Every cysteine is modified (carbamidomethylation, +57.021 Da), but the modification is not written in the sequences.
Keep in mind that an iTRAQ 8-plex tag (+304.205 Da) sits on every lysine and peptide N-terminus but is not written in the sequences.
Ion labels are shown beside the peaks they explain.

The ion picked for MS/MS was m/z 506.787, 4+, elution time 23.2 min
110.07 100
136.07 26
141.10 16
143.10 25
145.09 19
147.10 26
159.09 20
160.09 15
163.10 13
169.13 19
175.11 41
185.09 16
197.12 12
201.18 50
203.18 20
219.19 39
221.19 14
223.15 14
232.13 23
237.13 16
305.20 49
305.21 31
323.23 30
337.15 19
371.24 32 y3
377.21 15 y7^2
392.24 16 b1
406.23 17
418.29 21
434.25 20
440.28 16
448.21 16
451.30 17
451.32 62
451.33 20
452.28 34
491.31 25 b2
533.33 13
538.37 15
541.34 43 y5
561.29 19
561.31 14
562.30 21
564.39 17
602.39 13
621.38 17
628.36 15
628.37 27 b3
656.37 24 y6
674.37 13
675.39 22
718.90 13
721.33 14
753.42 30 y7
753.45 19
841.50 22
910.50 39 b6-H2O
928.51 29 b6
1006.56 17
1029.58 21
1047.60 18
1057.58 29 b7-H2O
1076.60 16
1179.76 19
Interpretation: SVHVNSFPVPDAVPVR
Match confidence: 99%
Formula: C85[13C]7H146N25[15N]O25
Calculated monoisotopic mass: 2023.1158 Da
Intensity explained: 20%
Bonds covered: 8 of 15
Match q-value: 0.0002
Taxon: Arachis hypogaea

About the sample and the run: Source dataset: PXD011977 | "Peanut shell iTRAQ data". Biological source: Arachis hypogaea. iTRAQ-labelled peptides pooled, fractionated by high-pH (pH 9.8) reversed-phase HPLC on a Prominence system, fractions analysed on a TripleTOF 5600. The sample: run type: fraction series; material: shell; extract: high-pH reversed-phase peptide fraction; itraq channels: mixed treatment conditions. The digesting enzyme was trypsin. Acquisition was done on TripleTOF 5600.